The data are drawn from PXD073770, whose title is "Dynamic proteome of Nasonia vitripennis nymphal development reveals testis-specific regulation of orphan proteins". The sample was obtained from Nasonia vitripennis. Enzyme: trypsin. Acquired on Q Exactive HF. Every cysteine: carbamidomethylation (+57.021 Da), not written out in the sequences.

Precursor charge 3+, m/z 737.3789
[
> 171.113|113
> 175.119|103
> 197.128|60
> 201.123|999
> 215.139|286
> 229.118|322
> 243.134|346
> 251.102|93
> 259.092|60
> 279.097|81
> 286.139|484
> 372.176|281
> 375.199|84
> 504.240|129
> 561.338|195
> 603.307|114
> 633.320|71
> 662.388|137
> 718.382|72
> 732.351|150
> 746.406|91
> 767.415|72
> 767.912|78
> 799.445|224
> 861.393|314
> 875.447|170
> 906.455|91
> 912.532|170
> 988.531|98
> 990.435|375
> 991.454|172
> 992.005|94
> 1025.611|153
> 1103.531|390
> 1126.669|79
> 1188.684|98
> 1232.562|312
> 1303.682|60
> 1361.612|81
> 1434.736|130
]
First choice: DLGLDYVDMYLIHTPFAVK
Certainty: very high, 99%
Modifications: none | Elemental formula: C104H156N22O29S | Precursor mass error: +0.9 ppm | Share of listed intensity explained: 46% | Bonds covered: 11 of 18 | Protein: NADP-dependent oxidoreductase domain-containing protein (A0A7M7G3Z9)
Peak labels:
mz,ion
171.11,internal-LG
201.12,a2
229.12,b2
251.10,internal-DY-CO
279.10,internal-DY
286.14,b3
561.34,y5
662.39,y6
767.42,y13++
767.91,y13++ isotope
799.45,y7
906.46,y15++
912.53,y8
1025.61,y9
1188.68,y10
1434.74,y12
Looks chimeric with: IEELEEEVEAER [z=2] - y1 175.12, b2 243.13, b3 372.18, y3 375.20, y4 504.24, y5 603.31, y6 732.35, y7 861.39, y8 990.44, y10 1232.56, y11 1361.61